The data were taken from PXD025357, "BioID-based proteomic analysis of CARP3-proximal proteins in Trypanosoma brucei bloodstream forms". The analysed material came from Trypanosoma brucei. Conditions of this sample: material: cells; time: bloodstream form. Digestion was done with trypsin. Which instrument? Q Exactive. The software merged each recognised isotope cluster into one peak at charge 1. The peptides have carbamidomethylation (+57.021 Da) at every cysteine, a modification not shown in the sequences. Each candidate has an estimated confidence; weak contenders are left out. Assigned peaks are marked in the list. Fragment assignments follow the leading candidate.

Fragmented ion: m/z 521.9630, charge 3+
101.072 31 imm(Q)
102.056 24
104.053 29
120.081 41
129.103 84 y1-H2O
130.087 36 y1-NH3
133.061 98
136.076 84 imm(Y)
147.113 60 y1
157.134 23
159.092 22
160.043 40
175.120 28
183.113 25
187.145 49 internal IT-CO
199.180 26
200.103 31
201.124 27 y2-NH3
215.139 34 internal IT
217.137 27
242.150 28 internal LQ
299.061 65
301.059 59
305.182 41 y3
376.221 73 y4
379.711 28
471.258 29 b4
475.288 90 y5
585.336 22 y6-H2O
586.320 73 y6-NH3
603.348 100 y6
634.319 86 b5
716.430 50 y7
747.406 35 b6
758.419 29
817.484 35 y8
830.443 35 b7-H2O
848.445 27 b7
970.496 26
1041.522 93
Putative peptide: NDKLYITLQVASAK (prob. 99%)
Elemental formula: C70H118N18O22
Calculated monoisotopic mass: 1562.8668 Da
Error: +0.2 ppm
Species: Trypanosoma brucei